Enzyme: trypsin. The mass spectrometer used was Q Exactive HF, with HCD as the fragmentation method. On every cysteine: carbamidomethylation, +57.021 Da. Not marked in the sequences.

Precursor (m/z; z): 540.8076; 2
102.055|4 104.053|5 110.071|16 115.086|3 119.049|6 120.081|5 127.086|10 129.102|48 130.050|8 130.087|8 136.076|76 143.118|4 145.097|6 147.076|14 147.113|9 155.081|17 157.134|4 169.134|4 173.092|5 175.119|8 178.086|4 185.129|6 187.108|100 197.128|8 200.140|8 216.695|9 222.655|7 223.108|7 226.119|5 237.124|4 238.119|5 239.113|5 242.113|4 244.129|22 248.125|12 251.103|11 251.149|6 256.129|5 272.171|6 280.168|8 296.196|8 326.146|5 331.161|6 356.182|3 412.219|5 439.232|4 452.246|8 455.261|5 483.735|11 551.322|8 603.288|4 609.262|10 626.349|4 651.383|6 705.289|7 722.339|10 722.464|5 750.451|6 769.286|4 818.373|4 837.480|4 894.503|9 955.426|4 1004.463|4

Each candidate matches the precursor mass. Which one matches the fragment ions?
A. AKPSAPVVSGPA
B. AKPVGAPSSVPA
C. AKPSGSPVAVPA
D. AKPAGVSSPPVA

Candidate A, AKPSAPVVSGPA.

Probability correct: 0.99
Explained peaks: {"y2": 187.108, "y3": 244.129, "y4": 331.161, "y7": 626.349, "b2": 200.140, "b5": 455.261, "b7": 651.383, "b8": 750.451, "b9": 837.480, "b10": 894.503, "y3-H2O": 226.119, "y5-H2O": 412.219, "b3-NH3": 280.168, "internal PSA-H2O": 238.119, "internal SGP": 242.113, "internal PSA": 256.129, "internal PVV": 296.196, "internal PSAPVV": 551.322}